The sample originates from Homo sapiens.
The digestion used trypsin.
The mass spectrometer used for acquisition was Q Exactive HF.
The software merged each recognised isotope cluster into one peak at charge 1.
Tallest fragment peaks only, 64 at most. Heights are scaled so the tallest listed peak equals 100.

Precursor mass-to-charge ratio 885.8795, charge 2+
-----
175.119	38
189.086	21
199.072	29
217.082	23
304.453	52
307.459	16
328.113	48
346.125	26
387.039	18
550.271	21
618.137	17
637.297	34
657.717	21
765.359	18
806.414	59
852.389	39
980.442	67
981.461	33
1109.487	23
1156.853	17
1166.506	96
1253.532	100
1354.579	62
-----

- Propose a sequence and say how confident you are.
  - DTEATSGEGASQSNNFR	almost certain

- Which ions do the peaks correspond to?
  {"175.119": "y1", "189.086": "a2", "199.072": "b2-H2O", "217.082": "b2", "328.113": "b3-H2O", "346.125": "b3", "550.271": "y4", "637.297": "y5", "765.359": "y6", "852.389": "y7", "980.442": "y9", "1109.487": "y10", "1166.506": "y11", "1253.532": "y12", "1354.579": "y13"}

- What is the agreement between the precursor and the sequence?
  The calculated m/z comes out at 885.8799, for an error of -0.5 ppm.